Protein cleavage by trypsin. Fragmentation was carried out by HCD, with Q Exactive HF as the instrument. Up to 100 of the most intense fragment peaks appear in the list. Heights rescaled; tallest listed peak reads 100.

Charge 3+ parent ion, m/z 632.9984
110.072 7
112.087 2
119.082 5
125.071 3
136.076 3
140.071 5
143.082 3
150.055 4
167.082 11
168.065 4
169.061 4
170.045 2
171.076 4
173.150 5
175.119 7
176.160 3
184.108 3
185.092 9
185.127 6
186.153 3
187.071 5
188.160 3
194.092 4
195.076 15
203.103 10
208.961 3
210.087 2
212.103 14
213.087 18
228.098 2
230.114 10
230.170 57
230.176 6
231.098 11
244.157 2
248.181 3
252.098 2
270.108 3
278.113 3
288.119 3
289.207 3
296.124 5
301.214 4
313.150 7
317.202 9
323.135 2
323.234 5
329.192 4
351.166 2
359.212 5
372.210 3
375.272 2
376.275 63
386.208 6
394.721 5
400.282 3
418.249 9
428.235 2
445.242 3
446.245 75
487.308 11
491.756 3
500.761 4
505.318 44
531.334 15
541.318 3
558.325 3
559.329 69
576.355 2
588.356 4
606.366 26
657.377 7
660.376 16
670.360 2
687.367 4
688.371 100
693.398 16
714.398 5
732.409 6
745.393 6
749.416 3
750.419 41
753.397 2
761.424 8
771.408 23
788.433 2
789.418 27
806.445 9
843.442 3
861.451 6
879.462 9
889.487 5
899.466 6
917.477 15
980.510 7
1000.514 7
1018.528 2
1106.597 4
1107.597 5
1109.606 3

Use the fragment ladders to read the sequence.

Precursor record: m/z 632.9984 | charge 3+ | neutral mass 1895.973 Da.

From a start of water plus a proton (19.018), the y ions read from the C-terminal end:
y1 376.275: +357.257 = K(+229.16)
y2 505.318: +129.043 = E
y3 606.366: +101.048 = T
y4 693.398: +87.032 = S
y5 750.419: +57.021 = G
y6 879.462: +129.043 = E
y7 980.510: +101.048 = T
The gap from the last y ion to the whole peptide (MH+) is 916.47, which corresponds to a gap, left open

Reading the b ions from the N-terminus, with a proton (1.007) as the start:
b1 317.202: +316.195 = S with the terminal +229.16
b2 446.245: +129.043 = E
b3 559.329: +113.084 = L/I
b4 688.371: +129.042 = E
b5 789.418: +101.047 = T
b6 917.477: +128.059 = Q
b7 1018.528: +101.051 = T

Calculated mass 1895.973 Da; matched peptide (tmt)-SEIETQTEGSTEK(tmt). Note that the steps do not separate L from I.

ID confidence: 0.99
Ion assignments: int(EG-H2O) (169.061); int(EG) (187.071); int(ET-CO) (203.103); int(TQ-H2O) (212.103); int(ET-H2O) (213.087); int(TQ) (230.114); cleaved tag (230.170); int(ET) (231.098); y2-H2O(2+) (244.157); int(TEG-H2O) (270.108); int(TEG) (288.119); a1 (289.207); b1 (317.202); y1 (376.275); a2 (418.249); b2-H2O (428.235); b2 (446.245); y2-H2O (487.308); y2 (505.318); a3 (531.334); b3-H2O (541.318); b3 (559.329); y3-H2O (588.356); y3 (606.366); a4 (660.376); b4-H2O (670.360); b4 (688.371); y4 (693.398); y5-H2O (732.409); y5 (750.419); a5 (761.424); b5-H2O (771.408); b5 (789.418); y6-H2O (861.451); y6 (879.462); a6 (889.487); b6-H2O (899.466); b6 (917.477); y7 (980.510); b7-H2O (1000.514); b7 (1018.528)